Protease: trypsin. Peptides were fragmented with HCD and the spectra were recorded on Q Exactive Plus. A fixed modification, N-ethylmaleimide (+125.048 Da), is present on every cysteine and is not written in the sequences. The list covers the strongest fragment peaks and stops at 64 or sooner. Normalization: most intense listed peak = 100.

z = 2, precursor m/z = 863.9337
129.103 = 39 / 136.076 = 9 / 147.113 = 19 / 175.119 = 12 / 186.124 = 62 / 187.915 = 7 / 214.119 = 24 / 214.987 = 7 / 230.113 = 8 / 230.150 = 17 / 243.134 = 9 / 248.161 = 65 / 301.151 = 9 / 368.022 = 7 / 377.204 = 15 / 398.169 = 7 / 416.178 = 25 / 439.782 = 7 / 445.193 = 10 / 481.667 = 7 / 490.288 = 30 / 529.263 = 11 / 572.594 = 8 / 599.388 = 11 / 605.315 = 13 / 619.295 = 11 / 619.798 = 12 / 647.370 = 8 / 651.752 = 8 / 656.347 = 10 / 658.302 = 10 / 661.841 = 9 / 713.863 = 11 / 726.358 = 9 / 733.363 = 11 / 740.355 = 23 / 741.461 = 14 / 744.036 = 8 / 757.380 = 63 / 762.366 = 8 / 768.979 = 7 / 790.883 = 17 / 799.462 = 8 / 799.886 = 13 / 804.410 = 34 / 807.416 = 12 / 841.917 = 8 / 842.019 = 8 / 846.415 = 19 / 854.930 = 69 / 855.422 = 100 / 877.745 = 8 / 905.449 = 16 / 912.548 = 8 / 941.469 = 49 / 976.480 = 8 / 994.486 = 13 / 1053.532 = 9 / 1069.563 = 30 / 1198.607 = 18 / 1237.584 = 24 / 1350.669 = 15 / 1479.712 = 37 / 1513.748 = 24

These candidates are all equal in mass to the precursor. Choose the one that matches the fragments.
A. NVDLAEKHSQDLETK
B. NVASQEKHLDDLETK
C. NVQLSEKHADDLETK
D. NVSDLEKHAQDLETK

D.

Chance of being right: 0.99
What each peak is: y(1) +K = 147.11; y(2) +T = 248.16; y(3) +E = 377.20; y(4) +L = 490.29; y(5) +D = 605.32; y(7) +AQ = 804.41; y(8) +H = 941.47; y(9) +K = 1069.56; y(10) +E = 1198.61; y(11)++ +L = 656.35; y(12)++ +D = 713.86; y(13) +S = 1513.75; y(13)++ = 757.38; b(2) +NV = 214.12; b(3) +S = 301.15; b(4) +D = 416.18; b(5) +L = 529.26; b(6) +E = 658.30; b(11) = 1237.58; b(11)++ = 619.30; b(12) +L = 1350.67; b(13) +E = 1479.71; b(13)++ = 740.36; b(14)++ +T = 790.88; y(1)-H2O = 129.10; y(2)-H2O = 230.15; b(4)-H2O = 398.17; b(8)-H2O = 905.45; b(9)-H2O = 976.48; a(2) = 186.12; p-H2O++ = 854.93; p-NH3++ = 855.42; int. LE = 243.13; int. SDLE = 445.19; b(11)++ iso1 = 619.80